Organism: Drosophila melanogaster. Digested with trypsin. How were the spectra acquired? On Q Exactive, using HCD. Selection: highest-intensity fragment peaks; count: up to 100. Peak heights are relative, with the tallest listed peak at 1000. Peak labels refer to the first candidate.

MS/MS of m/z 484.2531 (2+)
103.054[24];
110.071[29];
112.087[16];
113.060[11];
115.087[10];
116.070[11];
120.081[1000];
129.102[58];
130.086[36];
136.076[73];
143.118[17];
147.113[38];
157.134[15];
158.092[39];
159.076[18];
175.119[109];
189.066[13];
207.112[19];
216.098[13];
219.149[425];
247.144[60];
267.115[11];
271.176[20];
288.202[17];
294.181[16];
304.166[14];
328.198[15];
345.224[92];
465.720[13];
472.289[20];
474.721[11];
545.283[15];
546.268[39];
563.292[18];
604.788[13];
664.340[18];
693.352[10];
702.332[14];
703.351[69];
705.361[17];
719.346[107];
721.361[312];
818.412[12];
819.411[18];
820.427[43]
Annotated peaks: R-17 immonium at 112.087; F immonium at 120.081; y(1)-17 at 158.092; GT internal at 159.076; y(1) at 175.119; a(2) at 219.149; b(2) at 247.144; y(2)-17 at 271.176; y(2) at 288.202; b(3) at 304.166; y(3)-17 at 328.198; y(3) at 345.224; y(4)-18 at 545.283; y(4)-17 at 546.268; y(4) at 563.292; y(5) at 664.340; y(6)-18 at 703.351; y(6) at 721.361; y(7) at 820.427
Peptide: FVGTW[+31.9898]GLR
Posterior probability: 90%
Theoretical neutral mass: 966.4923 Da
Precursor mass error: -0.7 ppm
Explained intensity: 79%
Backbone bonds with an ion: 7 of 7
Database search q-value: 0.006
Source protein: FACT complex subunit Ssrp1 (Ssrp, Q05344)
Species: Drosophila melanogaster
Order not shown by the fragments: none